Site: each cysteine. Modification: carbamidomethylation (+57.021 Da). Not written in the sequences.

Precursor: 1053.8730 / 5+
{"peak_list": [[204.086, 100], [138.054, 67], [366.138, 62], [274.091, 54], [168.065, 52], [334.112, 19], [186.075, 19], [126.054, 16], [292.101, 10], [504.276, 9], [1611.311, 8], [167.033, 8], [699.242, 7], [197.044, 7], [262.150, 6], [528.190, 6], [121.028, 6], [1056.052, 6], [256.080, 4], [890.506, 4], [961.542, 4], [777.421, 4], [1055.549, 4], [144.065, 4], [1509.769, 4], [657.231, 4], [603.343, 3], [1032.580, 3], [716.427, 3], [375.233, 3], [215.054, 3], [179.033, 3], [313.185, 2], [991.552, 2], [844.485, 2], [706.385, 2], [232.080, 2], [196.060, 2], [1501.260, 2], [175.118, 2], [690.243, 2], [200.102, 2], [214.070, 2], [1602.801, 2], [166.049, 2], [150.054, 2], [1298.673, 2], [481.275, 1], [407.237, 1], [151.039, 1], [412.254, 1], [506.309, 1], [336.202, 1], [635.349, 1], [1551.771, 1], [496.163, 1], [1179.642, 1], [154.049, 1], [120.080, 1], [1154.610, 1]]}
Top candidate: VVHAVEAALAAFNAQNN[Glycan:HexNAc5Hex4NeuAc2]GSYFQLVEISR selected as M+1
Confidence: probable
Formula: C221H347N45O102; Calculated monoisotopic mass: 5263.3349 Da; Intensity explained: 81%; Backbone bonds with an ion: 20 of 27; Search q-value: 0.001; Species: Equus caballus; Order not fixed by the main ion series: V1-H3, N13-N17, G18-S19
Fragment assignments:
175.118,y1
262.150,y2
375.233,y3
504.276,y4
603.343,y5
716.427,y6
844.485,y7
991.552,y8
1154.610,y9
1298.673,y11
336.202,b3
407.237,b4
506.309,b5
635.349,b6
706.385,b7
777.421,b8
890.506,b9
961.542,b10
481.275,b10^2+
1032.580,b11
1179.642,b12
138.054,HexNAc fragment
144.065,HexNAc fragment
168.065,HexNAc-2H2O
186.075,HexNAc-H2O
204.086,HexNAc
274.091,NeuAc-H2O
292.101,NeuAc
366.138,HexHexNAc
528.190,Hex2HexNAc
657.231,HexHexNAcNeuAc
1509.769,Y0^2+
1611.311,Y1^2+
200.102,internal AQ
120.080,imm F

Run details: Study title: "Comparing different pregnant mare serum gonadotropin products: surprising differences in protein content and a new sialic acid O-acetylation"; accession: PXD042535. The analysed material came from Equus caballus. The digesting enzyme was trypsin. Spectrometer: Q Exactive.